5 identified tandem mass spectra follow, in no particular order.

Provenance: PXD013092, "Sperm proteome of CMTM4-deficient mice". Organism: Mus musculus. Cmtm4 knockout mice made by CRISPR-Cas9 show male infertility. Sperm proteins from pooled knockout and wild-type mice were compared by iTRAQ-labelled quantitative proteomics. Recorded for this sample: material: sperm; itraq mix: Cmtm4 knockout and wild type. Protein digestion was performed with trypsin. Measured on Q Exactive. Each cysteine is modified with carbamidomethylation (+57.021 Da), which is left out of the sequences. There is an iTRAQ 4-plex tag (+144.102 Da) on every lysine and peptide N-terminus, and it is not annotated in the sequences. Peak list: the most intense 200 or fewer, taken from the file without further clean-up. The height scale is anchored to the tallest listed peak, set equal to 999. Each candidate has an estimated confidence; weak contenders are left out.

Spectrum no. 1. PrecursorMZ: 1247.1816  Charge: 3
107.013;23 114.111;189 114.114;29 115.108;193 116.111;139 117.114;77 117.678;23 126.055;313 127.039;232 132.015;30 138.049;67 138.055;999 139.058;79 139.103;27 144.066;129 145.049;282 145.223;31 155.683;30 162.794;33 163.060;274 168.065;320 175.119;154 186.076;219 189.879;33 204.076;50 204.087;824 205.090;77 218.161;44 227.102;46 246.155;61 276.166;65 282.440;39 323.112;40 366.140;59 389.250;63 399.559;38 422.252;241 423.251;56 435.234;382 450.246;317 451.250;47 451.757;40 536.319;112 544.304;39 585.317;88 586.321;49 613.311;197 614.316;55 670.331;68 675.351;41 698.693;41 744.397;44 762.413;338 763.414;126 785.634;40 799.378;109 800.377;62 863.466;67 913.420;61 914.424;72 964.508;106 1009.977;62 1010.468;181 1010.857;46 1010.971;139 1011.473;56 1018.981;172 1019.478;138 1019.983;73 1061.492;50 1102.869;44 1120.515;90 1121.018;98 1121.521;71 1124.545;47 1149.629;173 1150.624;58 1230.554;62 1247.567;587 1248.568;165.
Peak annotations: 114.111 tag reporter | 114.114 tag reporter | 115.108 tag reporter | 116.111 tag reporter | 117.114 tag reporter | 138.055 HexNAc fragment | 139.058 HexNAc fragment isotope | 144.066 HexNAc fragment | 168.065 HexNAc-2H2O | 175.119 y1 | 186.076 HexNAc-H2O | 204.087 HexNAc | 205.090 HexNAc isotope | 218.161 a1 | 227.102 int PE | 246.155 b1 | 276.166 y2 | 366.140 HexHexNAc | 389.250 y3 | 422.252 a3 | 423.251 a3 isotope | 450.246 b3 | 451.250 b3 isotope | 536.319 y4 | 585.317 a4 | 586.321 a4 isotope | 613.311 b4 | 614.316 b4 isotope | 670.331 b5 | 744.397 y6-H2O | 762.413 y6 | 763.414 y6 isotope | 799.378 b6 | 800.377 b6 isotope | 863.466 y7 | 913.420 b7 | 964.508 y8 | 1018.981 Y0^2+ | 1019.478 Y0^2+ isotope | 1019.983 Y0^2+ 2nd isotope | 1120.515 Y1^2+ | 1121.018 Y1^2+ isotope | 1121.521 Y1^2+ 2nd isotope | 1124.545 y9
Peptide: TGFYGEN(HexNAc2Hex8)CTTPEFLTR (fairly high)
Molecular formula: C151[13C]3H239N24[15N]O79S | Backbone bonds with an ion: 13 of 15 | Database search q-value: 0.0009 | Species: Mus musculus

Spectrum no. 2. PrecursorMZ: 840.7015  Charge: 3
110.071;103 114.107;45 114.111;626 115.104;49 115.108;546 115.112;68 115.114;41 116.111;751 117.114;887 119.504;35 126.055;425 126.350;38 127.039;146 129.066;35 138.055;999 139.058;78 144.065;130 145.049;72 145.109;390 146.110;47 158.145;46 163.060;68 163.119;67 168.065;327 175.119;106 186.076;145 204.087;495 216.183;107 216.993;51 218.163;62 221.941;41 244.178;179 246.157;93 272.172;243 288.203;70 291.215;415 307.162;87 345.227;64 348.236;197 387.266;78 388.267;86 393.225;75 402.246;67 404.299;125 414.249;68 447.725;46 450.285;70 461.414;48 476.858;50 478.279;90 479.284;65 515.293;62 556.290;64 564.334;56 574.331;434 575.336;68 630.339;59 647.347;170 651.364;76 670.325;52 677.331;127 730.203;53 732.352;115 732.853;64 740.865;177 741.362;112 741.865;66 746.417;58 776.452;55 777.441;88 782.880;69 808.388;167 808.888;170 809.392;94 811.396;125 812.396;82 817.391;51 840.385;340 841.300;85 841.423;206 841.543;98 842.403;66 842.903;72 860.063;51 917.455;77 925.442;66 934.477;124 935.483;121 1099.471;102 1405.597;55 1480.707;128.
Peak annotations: 114.107 tag reporter | 114.111 tag reporter | 115.104 tag reporter | 115.108 tag reporter | 115.112 tag reporter | 115.114 tag reporter | 116.111 tag reporter | 117.114 tag reporter | 138.055 HexNAc fragment | 139.058 HexNAc fragment isotope | 144.065 HexNAc fragment | 145.109 intact tag | 146.110 y1^2+ | 168.065 HexNAc-2H2O | 186.076 HexNAc-H2O | 204.087 HexNAc | 218.163 a1 | 246.157 b1 | 291.215 y1 | 387.266 y2-NH3 | 393.225 b2 | 404.299 y2 | 556.290 b3 | 564.334 y3 | 651.364 y4 | 670.325 b4 | 740.865 Y0^2+ | 741.362 Y0^2+ isotope | 741.865 Y0^2+ 2nd isotope | 811.396 y5 | 812.396 y5 isotope | 842.403 Y1^2+ | 842.903 Y1^2+ isotope | 925.442 y6 | 1480.707 Y0
Peptide: TFYNCSCIK carrying about 1038 Da of N-glycan of unsettled composition, taking the precursor as the M+1 isotope peak (fairly high)

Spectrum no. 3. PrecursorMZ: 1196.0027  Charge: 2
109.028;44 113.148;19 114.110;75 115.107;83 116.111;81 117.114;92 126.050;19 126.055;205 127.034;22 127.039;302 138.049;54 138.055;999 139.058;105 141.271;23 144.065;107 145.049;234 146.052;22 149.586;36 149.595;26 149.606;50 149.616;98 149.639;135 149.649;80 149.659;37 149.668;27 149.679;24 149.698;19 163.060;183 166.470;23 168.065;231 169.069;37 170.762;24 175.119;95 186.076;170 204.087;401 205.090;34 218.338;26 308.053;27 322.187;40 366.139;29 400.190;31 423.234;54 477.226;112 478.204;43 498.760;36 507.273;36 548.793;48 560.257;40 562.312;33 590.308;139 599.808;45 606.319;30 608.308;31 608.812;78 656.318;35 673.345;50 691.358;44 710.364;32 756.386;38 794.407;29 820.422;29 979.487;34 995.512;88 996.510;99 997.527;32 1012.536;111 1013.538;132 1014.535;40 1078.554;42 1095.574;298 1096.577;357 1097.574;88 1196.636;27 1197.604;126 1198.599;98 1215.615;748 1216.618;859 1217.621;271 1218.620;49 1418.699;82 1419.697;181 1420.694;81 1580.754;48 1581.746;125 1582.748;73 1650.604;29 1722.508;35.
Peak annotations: 114.110 tag reporter | 115.107 tag reporter | 116.111 tag reporter | 117.114 tag reporter | 138.055 HexNAc fragment | 139.058 HexNAc fragment isotope | 144.065 HexNAc fragment | 168.065 HexNAc-2H2O | 169.069 HexNAc-2H2O isotope | 175.119 y1 | 186.076 HexNAc-H2O | 204.087 HexNAc | 205.090 HexNAc isotope | 322.187 y2 | 366.139 HexHexNAc | 423.234 y3 | 477.226 b3 | 562.312 a4 | 590.308 b4 | 608.308 Y1^2+ | 673.345 b5-H2O | 691.358 b5 | 820.422 b6-H2O | 1012.536 Y0 | 1013.538 Y0 isotope | 1014.535 Y0 2nd isotope | 1215.615 Y1 | 1216.618 Y1 isotope | 1217.621 Y1 2nd isotope | 1218.620 Y1 3rd isotope | 1418.699 Y2 | 1580.754 Y3
Peptide: MSN(HexNAc2Hex6)ITFR (fairly high)
Molecular formula: C93[13C]3H159N14[15N]O52S | Backbone bonds with an ion: 4 of 6 | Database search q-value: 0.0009 | Species: Mus musculus

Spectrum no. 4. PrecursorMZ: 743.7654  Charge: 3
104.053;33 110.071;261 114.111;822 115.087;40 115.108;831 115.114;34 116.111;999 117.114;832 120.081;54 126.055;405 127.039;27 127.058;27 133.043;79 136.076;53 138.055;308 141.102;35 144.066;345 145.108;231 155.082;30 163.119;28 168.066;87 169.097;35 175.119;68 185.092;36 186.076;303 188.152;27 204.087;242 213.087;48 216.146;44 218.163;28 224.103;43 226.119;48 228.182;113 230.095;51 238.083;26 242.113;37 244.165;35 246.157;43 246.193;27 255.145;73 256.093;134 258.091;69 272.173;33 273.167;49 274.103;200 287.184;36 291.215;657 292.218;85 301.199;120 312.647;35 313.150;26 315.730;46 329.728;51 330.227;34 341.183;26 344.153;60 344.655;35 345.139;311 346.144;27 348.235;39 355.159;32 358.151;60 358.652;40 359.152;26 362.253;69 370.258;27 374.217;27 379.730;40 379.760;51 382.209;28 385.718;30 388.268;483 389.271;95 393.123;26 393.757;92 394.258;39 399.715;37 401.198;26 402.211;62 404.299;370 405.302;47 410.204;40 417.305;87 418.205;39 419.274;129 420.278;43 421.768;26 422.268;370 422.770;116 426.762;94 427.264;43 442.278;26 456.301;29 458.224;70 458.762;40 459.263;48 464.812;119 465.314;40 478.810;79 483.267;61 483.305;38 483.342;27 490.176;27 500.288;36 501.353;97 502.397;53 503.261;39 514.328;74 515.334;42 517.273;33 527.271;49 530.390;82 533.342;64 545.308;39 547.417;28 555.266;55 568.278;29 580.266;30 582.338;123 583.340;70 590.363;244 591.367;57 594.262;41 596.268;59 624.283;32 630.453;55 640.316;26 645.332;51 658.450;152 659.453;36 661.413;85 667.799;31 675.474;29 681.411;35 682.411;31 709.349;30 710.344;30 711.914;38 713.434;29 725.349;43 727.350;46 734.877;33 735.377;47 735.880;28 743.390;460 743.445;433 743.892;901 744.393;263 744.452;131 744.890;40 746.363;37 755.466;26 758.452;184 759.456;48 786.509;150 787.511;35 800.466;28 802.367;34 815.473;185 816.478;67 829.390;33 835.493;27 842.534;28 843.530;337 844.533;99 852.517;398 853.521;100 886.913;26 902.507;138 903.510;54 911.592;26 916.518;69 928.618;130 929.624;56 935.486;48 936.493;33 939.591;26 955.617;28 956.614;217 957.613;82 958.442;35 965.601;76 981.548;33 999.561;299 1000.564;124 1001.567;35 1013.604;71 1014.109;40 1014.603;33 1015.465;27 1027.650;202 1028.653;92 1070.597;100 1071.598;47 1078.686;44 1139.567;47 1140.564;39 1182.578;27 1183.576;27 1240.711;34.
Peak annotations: 114.111 tag reporter | 115.108 tag reporter | 115.114 tag reporter | 116.111 tag reporter | 117.114 tag reporter | 138.055 HexNAc fragment | 141.102 int AP-CO | 144.066 HexNAc fragment | 145.108 intact tag | 155.082 int GP | 168.066 HexNAc-2H2O | 169.097 int AP | 185.092 int PS | 186.076 HexNAc-H2O | 204.087 HexNAc | 224.103 int PSG-H2O | 226.119 int GPA | 242.113 int PSG | 291.215 y1 | 292.218 y1 isotope | 313.150 int APSG | 329.728 b3^2+ | 330.227 b3^2+ isotope | 355.159 int PAGE | 379.730 y6^2+ | 393.757 b4^2+ | 394.258 b4^2+ isotope | 404.299 y2 | 405.302 y2 isotope | 410.204 int PSGPA | 417.305 b1 | 422.268 b5^2+ | 422.770 b5^2+ isotope | 478.810 b6^2+ | 500.288 y9^2+ | 502.397 a2 | 514.328 b7^2+ | 515.334 y3-H2O | 530.390 b2 | 533.342 y3 | 590.363 y4 | 591.367 y4 isotope | 630.453 a3 | 658.450 b3 | 659.453 b3 isotope | 758.452 y6 | 759.456 y6 isotope | 786.509 b4 | 787.511 b4 isotope | 815.473 y7 | 816.478 y7 isotope | 843.530 b5 | 844.533 b5 isotope | 902.507 y8 | 903.510 y8 isotope | 928.618 a6 | 929.624 a6 isotope | 956.614 b6 | 957.613 b6 isotope | 999.561 y9 | 1000.564 y9 isotope | 1001.567 y9 2nd isotope | 1013.604 Y0^2+ | 1014.109 Y0^2+ isotope | 1014.603 Y0^2+ 2nd isotope | 1027.650 b7 | 1028.653 b7 isotope | 1070.597 y10 | 1071.598 y10 isotope
Peptide: KLQQGIAPS(O-HexNAc1)GPAGELK (fairly high)
Molecular formula: C90[13C]9H169N24[15N]3O30 | Backbone bonds with an ion: 14 of 15 | Species: Mus musculus

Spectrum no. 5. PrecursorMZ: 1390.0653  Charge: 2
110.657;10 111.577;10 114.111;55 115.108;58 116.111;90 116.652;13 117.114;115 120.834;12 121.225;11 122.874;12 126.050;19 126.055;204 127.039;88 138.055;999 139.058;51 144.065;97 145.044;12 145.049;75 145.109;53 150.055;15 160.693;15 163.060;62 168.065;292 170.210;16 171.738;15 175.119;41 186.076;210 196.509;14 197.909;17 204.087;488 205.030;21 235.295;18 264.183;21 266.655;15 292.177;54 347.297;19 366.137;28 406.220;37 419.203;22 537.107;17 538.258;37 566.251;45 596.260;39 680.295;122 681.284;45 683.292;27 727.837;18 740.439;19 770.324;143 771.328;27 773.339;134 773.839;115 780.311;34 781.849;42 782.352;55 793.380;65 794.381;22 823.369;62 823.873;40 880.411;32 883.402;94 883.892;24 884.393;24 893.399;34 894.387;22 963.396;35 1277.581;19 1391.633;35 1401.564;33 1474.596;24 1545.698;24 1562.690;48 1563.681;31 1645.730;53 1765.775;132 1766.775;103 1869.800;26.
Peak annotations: 114.111 tag reporter | 115.108 tag reporter | 116.111 tag reporter | 117.114 tag reporter | 138.055 HexNAc fragment | 139.058 HexNAc fragment isotope | 144.065 HexNAc fragment | 145.109 intact tag | 168.065 HexNAc-2H2O | 175.119 y1 | 186.076 HexNAc-H2O | 204.087 HexNAc | 264.183 a1 | 292.177 b1 | 366.137 HexHexNAc | 406.220 b2 | 419.203 y3-NH3 | 538.258 a3 | 566.251 b3 | 596.260 y4 | 680.295 b4 | 683.292 y5 | 770.324 y6 | 771.328 y6 isotope | 781.849 Y0^2+ | 782.352 Y0^2+ isotope | 793.380 b5 | 794.381 b5 isotope | 880.411 b6 | 883.402 y7 | 1562.690 Y0 | 1563.681 Y0 isotope | 1765.775 Y1 | 1766.775 Y1 isotope
Peptide: FNCN(HexNAc2Hex5)ISSCNFR (fairly high)
Molecular formula: C108[13C]3H175N22[15N]O55S2 | Backbone bonds with an ion: 8 of 10 | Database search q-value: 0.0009